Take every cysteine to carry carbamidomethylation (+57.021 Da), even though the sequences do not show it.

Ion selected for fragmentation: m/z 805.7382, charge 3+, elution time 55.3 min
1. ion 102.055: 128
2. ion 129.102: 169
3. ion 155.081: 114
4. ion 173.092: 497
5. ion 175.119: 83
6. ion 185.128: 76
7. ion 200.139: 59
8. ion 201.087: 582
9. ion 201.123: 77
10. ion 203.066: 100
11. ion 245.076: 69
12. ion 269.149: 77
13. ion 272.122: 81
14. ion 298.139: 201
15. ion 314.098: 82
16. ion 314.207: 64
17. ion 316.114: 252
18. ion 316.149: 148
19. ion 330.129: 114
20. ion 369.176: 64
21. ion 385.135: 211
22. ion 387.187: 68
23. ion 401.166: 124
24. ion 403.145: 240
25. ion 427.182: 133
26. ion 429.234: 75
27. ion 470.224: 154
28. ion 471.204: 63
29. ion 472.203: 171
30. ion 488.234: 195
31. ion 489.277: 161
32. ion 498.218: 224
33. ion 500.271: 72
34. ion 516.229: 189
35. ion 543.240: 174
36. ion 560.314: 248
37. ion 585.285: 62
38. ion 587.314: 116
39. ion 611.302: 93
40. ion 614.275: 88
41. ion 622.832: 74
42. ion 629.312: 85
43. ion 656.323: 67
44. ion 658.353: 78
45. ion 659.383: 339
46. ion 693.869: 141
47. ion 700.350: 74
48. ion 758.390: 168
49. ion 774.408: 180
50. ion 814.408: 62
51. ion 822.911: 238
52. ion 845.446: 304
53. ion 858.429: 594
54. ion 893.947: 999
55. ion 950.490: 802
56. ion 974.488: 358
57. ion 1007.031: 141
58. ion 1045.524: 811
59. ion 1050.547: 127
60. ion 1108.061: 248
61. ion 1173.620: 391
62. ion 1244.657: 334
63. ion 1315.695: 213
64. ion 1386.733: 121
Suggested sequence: AEDSLLAAEEAAAKAEADVASLNR
Match probability: 0.99
Alternatives: none
Modified residues: none
Molecular formula: C100H167N29O40
Calculated mass: 2414.1925 Da
Precursor error: +0.1 ppm
Cleavages seen: 20 of 23
Protein: Isoform 6 of Tropomyosin alpha-1 chain (TPM1, P09493-6)
Location: 67-90
Ions assigned:
1. ion 102.055: 128 imm E
2. ion 129.102: 169 ?
3. ion 155.081: 114 ?
4. ion 173.092: 497 a2
5. ion 175.119: 83 y1
6. ion 185.128: 76 internal-LA
7. ion 200.139: 59 internal-AK
8. ion 201.087: 582 b2
9. ion 201.123: 77 internal-SL
10. ion 203.066: 100 internal-DS
11. ion 245.076: 69 internal-ED
12. ion 269.149: 77 ?
13. ion 272.122: 81 internal-AAE
14. ion 298.139: 201 internal-DSL-H2O
15. ion 314.098: 82 ?
16. ion 314.207: 64 internal-SLL
17. ion 316.114: 252 b3
18. ion 316.149: 148 internal-DSL
19. ion 330.129: 114 internal-AEE
20. ion 369.176: 64 ?
21. ion 385.135: 211 b4-H2O
22. ion 387.187: 68 ?
23. ion 401.166: 124 internal-AAEE
24. ion 403.145: 240 b4
25. ion 427.182: 133 ?
26. ion 429.234: 75 internal-DSLL
27. ion 470.224: 154 ?
28. ion 471.204: 63 ?
29. ion 472.203: 171 ?
30. ion 488.234: 195 a5
31. ion 489.277: 161 y4
32. ion 498.218: 224 b5-H2O
33. ion 500.271: 72 ?
34. ion 516.229: 189 b5
35. ion 543.240: 174 ?
36. ion 560.314: 248 y5
37. ion 585.285: 62 ?
38. ion 587.314: 116 y11++
39. ion 611.302: 93 b6-H2O
40. ion 614.275: 88 ?
41. ion 622.832: 74 y12++
42. ion 629.312: 85 b6
43. ion 656.323: 67 ?
44. ion 658.353: 78 y13++
45. ion 659.383: 339 y6
46. ion 693.869: 141 y14++
47. ion 700.350: 74 b7
48. ion 758.390: 168 y15++
49. ion 774.408: 180 y7
50. ion 814.408: 62 ?
51. ion 822.911: 238 y16++
52. ion 845.446: 304 y8
53. ion 858.429: 594 y17++
54. ion 893.947: 999 y18++
55. ion 950.490: 802 y19++
56. ion 974.488: 358 y9
57. ion 1007.031: 141 y20++
58. ion 1045.524: 811 y10
59. ion 1050.547: 127 y21++
60. ion 1108.061: 248 y22++
61. ion 1173.620: 391 y11
62. ion 1244.657: 334 y12
63. ion 1315.695: 213 y13
64. ion 1386.733: 121 y14

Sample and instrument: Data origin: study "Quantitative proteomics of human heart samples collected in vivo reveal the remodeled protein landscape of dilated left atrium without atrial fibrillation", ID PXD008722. Sampled organism(s): Homo sapiens. Sample details: material: right atrium biopsy; clinical group: mitral valve regurgitation; fraction: 2. The sample was digested using trypsin. Measured on Q Exactive (HCD).